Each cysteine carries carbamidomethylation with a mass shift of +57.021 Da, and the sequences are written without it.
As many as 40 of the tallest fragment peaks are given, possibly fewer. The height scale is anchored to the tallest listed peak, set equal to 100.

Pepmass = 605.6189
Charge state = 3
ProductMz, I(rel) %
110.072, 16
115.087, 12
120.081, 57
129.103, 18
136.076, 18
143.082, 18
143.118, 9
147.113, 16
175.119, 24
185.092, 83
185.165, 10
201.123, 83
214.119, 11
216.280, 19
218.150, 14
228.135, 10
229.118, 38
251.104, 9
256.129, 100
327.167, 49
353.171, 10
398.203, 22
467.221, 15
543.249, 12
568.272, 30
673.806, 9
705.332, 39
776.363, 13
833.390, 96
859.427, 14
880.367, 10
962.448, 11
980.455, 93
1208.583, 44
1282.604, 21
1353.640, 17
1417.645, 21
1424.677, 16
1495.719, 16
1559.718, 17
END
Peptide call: (ac)-AAAAAAGTREEM(ox)VYM(ox)AK [0.90]
Monoisotopic mass: 1813.8339 Da
Precursor error: +0.6 ppm
Explained intensity: 47%
Bonds covered: 7 of 16
Observed mass: 1813.835 Da
Order not shown by the fragments: A1-A2, G7-M15
Fragment annotation: 256.129 is b(3), 201.123 is y(2)-NH3, 185.092 is b(2), 327.167 is b(4), 398.203 is b(5), 1417.645 is y(12), 1282.604 is y(11)-CH4SO, 129.103 is y(1)-H2O, 136.076 is Y immonium, 1353.640 is y(12)-CH4SO, 1559.718 is y(14), 147.113 is y(1), 1495.719 is y(14)-CH4SO, 1424.677 is y(13)-CH4SO, 218.150 is y(2), 214.119 is internal-AAA, 228.135 is a(3), 673.806 is y(11)++

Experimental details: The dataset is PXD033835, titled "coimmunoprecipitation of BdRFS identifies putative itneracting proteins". The origin of the sample is Brachypodium distachyon. Conditions of this sample: material: leaf; health: healthy; extract: co-immunoprecipitation eluate, in-gel trypsin digest. Peptides were generated by digestion with trypsin. Spectra from Q Exactive HF. Multiply charged fragments may be listed at their singly charged m/z, since the data were charge-deconvoluted.